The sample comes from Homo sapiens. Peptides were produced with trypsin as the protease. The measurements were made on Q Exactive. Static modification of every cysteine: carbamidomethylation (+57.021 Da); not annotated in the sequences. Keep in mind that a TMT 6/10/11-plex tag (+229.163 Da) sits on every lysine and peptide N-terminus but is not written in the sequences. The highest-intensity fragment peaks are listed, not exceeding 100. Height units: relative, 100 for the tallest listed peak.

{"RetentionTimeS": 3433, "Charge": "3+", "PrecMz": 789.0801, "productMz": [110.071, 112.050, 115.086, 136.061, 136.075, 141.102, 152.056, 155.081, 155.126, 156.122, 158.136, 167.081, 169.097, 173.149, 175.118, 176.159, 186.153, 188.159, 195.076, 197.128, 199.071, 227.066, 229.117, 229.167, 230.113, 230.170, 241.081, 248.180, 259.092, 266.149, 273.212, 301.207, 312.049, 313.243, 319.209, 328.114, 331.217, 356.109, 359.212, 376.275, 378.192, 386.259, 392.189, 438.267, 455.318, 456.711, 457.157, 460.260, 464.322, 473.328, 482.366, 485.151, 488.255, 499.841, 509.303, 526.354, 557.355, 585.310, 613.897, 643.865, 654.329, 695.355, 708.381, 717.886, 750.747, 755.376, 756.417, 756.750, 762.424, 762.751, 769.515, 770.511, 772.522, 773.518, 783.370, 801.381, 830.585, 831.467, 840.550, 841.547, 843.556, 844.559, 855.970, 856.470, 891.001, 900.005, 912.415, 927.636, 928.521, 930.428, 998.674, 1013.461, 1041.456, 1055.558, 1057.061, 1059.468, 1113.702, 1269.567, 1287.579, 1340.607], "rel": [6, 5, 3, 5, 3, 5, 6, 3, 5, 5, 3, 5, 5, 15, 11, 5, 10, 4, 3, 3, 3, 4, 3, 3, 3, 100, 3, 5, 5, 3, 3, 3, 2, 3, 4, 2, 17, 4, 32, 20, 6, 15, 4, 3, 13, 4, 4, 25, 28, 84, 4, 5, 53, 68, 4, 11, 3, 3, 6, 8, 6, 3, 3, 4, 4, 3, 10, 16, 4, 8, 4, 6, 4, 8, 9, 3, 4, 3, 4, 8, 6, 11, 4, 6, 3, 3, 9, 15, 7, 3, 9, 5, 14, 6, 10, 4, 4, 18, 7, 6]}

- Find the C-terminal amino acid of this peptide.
  Residue: lysine (K).

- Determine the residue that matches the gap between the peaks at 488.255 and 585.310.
  The two peaks differ by 97.055; this matches proline (P), residue mass 97.053.

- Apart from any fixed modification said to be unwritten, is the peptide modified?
  Yes, the peptide is modified: phosphorylation on S4.

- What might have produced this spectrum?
  EEPS[Phospho]EEEIDAPKPK - confident, 99%

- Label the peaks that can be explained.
  y1 = 376.275, y2 = 473.328, y3 = 830.585, y4 = 927.636, y4++ = 464.322, y5 = 998.674, y5++ = 499.841, y6 = 1113.702, y6++ = 557.355, y7++ = 613.897, b1 = 359.212, b2 = 488.255, b3 = 585.310, y2-H2O = 455.318, b4-H3PO4 = 654.329, b5-H3PO4 = 783.370, b6-H3PO4 = 912.415, b7-H3PO4 = 1041.456, b9-H3PO4 = 1269.567, b10-H3PO4 = 1340.607, a1 = 331.217, a2 = 460.260, precursor-H3PO4+++ = 756.417, internal-AP-CO = 141.102, internal-AP = 169.097, internal-ID = 229.117, internal-EE-H2O = 241.081, internal-EE = 259.092, internal-APK = 526.354, tag ion = 230.170, precursor-H3PO4+++ isotope = 756.750

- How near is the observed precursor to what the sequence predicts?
  We calculate m/z 789.0763, so the error is +4.8 ppm.